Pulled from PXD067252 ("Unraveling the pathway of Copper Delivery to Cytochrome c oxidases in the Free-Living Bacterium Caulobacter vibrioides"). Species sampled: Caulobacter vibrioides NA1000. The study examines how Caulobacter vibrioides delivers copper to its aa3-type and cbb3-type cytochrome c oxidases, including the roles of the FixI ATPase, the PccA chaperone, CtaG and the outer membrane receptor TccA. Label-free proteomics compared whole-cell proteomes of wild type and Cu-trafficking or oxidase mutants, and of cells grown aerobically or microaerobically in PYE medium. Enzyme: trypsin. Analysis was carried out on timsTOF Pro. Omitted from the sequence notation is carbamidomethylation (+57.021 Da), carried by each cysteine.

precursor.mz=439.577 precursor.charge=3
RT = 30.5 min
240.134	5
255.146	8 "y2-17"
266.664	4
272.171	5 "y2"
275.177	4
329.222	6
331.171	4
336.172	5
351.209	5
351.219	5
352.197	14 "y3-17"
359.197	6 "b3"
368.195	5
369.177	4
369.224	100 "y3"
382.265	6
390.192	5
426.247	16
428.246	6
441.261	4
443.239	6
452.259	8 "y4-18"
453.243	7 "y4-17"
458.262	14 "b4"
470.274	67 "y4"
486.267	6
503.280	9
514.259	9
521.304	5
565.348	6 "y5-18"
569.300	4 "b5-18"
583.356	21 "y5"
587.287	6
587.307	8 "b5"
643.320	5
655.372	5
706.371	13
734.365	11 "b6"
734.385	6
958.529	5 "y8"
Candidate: TEKVEFLTPPR (secure)
Mods: none | Theoretical neutral mass: 1315.7136 Da | Share of listed intensity explained: 65% | Bond coverage: 7 of 10 | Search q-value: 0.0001 | Protein: Tim44-like domain protein (CCNA_03857, A0A0H3CE89) | Protein positions: 123-133 | Observed mass: 1315.709 Da | Order not shown by the fragments: T1-K3, P10-R11